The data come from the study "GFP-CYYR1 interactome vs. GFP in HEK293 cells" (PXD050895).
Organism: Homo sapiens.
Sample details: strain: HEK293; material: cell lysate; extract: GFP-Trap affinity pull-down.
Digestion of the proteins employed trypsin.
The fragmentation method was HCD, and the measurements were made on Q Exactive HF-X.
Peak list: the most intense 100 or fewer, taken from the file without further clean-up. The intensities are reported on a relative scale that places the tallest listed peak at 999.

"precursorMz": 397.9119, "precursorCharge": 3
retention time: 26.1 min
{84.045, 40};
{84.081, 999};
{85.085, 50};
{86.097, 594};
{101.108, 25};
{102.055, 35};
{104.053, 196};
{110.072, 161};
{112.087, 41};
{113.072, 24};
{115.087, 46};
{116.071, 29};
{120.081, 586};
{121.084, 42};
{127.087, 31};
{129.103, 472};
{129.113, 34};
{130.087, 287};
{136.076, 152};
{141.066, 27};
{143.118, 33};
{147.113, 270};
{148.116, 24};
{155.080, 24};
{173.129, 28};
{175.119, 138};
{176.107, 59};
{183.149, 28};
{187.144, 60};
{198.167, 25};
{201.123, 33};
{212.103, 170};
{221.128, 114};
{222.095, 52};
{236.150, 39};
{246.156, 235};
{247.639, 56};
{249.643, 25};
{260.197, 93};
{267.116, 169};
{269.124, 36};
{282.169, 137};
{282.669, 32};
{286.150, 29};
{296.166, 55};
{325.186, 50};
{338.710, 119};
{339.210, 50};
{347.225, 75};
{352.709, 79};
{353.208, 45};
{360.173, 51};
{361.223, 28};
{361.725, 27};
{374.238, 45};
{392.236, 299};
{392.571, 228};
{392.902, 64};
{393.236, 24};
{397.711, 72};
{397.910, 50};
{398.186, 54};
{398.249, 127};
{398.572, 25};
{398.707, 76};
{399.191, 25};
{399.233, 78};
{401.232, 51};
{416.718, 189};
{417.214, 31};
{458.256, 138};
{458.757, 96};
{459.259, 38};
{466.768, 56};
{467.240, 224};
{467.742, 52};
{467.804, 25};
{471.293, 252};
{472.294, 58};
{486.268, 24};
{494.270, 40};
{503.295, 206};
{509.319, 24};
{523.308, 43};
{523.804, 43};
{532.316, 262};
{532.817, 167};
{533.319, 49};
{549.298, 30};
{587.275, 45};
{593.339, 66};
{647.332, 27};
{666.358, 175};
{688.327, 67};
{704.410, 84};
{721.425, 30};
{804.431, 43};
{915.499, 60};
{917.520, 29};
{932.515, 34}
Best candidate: KERPPLPNLK
Estimated confidence: confident
Also possible: none close
PTMs: none
Elemental formula: C54H94N16O14
Monoisotopic mass: 1190.7135 Da
Error: +0.3 ppm
Explained intensity: 53%
Organism: Homo sapiens
Fragment annotation: K-NH3 immonium (84.081) | L/I immonium (86.097) | y1-H2O+ (129.103) | parent-NH3+++ (392.236) | y1-NH3+ (130.087) | y1+ (147.113) | y9++ (532.316) | y4+ (471.293) | parent-NH3+++ isotope (392.571) | y9++ isotope (532.817) | b8-NH3++ (458.256) | b8-NH3++ isotope (458.757) | y2+ (260.197) | b6-NH3+ (704.410) | b6-NH3++ (352.709) | parent-NH3+++ 2nd isotope (392.902) | b8-NH3+ (915.499) | y4+ isotope (472.294) | b8++ (466.768) | b4-NH3++ (247.639) | b5-NH3++ (296.166) | b7-NH3++ (401.232) | K-NH3 immonium isotope (85.085) | int LPN (325.186) | parent+++ (397.910) | y9++ 2nd isotope (533.319) | y3+ (374.238) | b6-NH3++ isotope (353.208) | b9++ (523.308) | R-NH3 immonium (112.087) | E-H2O immonium (84.045) | b4-NH3+ (494.270) | y4++ (236.150) | b8-NH3++ 2nd isotope (459.259) | E immonium (102.055) | R immonium (129.113) | b8+ (932.515) | b6+ (721.425) | b6++ (361.223) | a1+ (101.108) | parent-NH3+++ 3rd isotope (393.236) | y1+ isotope (148.116)